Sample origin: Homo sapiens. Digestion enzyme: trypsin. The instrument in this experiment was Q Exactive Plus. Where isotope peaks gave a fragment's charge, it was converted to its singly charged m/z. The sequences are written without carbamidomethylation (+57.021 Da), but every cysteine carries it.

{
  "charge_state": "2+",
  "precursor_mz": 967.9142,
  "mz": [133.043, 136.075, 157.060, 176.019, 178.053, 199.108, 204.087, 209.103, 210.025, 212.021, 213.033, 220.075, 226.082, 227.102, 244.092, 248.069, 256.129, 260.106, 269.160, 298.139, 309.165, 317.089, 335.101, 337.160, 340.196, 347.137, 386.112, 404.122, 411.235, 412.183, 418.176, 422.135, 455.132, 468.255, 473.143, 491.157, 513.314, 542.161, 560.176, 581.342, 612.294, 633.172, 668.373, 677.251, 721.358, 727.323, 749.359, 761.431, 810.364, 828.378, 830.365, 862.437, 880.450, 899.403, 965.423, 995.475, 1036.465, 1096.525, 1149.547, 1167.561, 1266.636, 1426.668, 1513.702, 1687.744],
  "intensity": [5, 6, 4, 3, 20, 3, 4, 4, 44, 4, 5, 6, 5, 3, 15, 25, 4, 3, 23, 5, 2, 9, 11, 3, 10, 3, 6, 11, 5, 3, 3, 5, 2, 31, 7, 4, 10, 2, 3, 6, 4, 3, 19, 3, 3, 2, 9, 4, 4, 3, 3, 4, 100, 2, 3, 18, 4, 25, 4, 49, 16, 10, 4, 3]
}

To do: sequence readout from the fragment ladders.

The precursor's neutral mass is 1933.814 Da, given m/z 967.9142 and charge 2+.

y series, reading in from the C-terminus, initial value water plus a proton (19.018):
y2 269.160: +250.142 = possibly H + L/I (order not shown)
y3 340.196: +71.036 = A
y4 411.235: +71.039 = A
y5 468.255: +57.020 = G
y6 581.342: +113.087 = L/I
y7 668.373: +87.031 = S
y9 880.450: +212.077 = possibly D + P (order not shown)
y10 995.475: +115.025 = D
y11 1096.525: +101.050 = T
y12 1167.561: +71.036 = A
y13 1266.636: +99.075 = V
y14 1426.668: +160.032 = C(+57.02)
y15 1513.702: +87.034 = S
Beyond the last y ion, up to the whole peptide (MH+): 421.12 = a stretch of undetermined residues

For the b series, read from the N-terminus and start from a proton (1.007):
b2 248.069: +247.062 = possibly C(+57.02) + S (order not shown)
b3 335.101: +87.032 = S
b4 422.135: +87.034 = S

Combined: <247.062>SSSCVATD<212.077>SLGAA<250.142>. These steps give only the mass of each gap. Read L as L or I.

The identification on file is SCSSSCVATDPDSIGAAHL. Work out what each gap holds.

247.062: SC(cam), 247.063 by calculation
212.077: PD, 212.080 by calculation
250.142: HL, 250.143 by calculation
The whole peptide comes to 1933.815 Da, against 1933.814 measured.

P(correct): 99%
Peak annotations: {"imm(C(cam))": 133.043, "int. AH": 209.103, "a2": 220.075, "b2": 248.069, "int. CV": 260.106, "y2": 269.160, "b3-H2O": 317.089, "b3": 335.101, "int. GAAH": 337.160, "y3": 340.196, "int. SCV": 347.137, "b4-H2O": 404.122, "y4": 411.235, "int. SCVA": 418.176, "b4": 422.135, "y5": 468.255, "b5-H2O": 491.157, "y6": 581.342, "y7": 668.373, "y9-H2O": 862.437, "y9": 880.450, "y10": 995.475, "y11": 1096.525, "y12-H2O": 1149.547, "y12": 1167.561, "y13": 1266.636, "y14": 1426.668, "y15": 1513.702, "y17": 1687.744}